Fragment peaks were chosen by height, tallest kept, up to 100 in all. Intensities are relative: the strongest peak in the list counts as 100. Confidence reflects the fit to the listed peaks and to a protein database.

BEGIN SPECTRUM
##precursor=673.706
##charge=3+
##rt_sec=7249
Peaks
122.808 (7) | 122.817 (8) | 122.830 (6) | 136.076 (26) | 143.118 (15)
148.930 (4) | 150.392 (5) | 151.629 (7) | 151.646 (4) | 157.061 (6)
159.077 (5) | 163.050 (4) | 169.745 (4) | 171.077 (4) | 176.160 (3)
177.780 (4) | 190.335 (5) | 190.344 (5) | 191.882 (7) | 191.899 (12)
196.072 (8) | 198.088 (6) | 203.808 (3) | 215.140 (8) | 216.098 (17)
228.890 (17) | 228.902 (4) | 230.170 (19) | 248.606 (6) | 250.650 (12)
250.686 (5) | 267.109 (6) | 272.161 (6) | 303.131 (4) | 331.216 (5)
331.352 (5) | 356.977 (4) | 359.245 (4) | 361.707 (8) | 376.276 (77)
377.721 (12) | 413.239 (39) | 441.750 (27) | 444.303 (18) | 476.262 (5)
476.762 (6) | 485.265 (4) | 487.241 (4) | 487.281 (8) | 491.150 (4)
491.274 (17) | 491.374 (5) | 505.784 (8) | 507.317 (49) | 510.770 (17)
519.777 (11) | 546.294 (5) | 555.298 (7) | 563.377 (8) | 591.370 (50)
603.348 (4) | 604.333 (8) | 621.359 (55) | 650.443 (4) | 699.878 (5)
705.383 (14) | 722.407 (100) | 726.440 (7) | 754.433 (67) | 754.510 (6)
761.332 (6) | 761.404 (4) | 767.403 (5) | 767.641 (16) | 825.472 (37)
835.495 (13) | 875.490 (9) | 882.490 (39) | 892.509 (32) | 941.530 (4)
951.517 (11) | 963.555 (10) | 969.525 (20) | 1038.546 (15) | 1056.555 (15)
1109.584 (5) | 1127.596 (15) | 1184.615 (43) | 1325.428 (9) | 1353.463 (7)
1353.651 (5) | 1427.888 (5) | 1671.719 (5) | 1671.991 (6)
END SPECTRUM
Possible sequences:
- (tmt)-TLFYAGSSAGITNMK(tmt) (confidence 0.99)
Calculated mass: 2018.0912 Da
Observed mass: 2018.096 Da
Residues the ladder does not order: none
Assignments:
136.08 → immonium Y
159.08 → internal SA
198.09 → internal TN-18
215.14 → internal IT
216.10 → internal TN
230.17 → cleaved tag
272.16 → internal GIT
303.13 → internal AGSS
331.22 → b1
361.71 → y4^2
376.28 → y1
444.30 → b2
507.32 → y2
563.38 → a3
591.37 → b3
603.35 → y3-18
604.33 → y3-17
621.36 → y3
705.38 → y4-17
722.41 → y4
726.44 → a4
754.43 → b4
825.47 → b5
835.50 → y5
875.49 → y6-17
882.49 → b6
892.51 → y6
941.53 → a7
951.52 → b7-18
963.56 → y7
969.53 → b7
1038.55 → b8-18
1056.56 → b8
1109.58 → b9-18
1127.60 → b9
1184.62 → b10

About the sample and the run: Species of origin: Lacticaseibacillus rhamnosus. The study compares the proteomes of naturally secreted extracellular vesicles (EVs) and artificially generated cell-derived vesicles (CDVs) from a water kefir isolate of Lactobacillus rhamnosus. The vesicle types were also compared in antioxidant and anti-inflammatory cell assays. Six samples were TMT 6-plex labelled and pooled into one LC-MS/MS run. Protein cleavage by trypsin. The technique used to fragment the peptides was HCD.